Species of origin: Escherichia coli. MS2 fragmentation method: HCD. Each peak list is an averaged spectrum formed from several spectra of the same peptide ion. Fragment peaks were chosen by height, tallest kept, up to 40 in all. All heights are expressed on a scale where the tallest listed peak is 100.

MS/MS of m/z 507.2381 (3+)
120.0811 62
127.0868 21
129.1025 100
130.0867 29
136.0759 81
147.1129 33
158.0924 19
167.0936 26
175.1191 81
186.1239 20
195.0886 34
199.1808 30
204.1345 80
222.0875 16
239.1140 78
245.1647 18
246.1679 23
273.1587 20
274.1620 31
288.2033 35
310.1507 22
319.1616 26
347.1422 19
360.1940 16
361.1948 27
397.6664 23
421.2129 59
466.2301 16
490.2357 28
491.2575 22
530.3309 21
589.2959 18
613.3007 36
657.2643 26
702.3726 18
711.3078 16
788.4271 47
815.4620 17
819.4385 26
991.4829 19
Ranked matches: {"THAMTDHIFFDGK": "very high, 99%"}
Modifications: none
Formula: C68H98N18O20S
Monoisotopic mass: 1518.6925 Da
Explained intensity: 41%
Stretches of unproven order: T1-H2, M4-D6
Assignments: {"120.0811": "F immonium", "129.1025": "y1-H2O", "130.0867": "y1-NH3", "147.1129": "y1", "186.1239": "y2-H2O", "204.1345": "y2", "239.1140": "b2", "310.1507": "b3", "319.1616": "y3", "397.6664": "b7++", "466.2301": "y4", "613.3007": "y5", "657.2643": "b6"}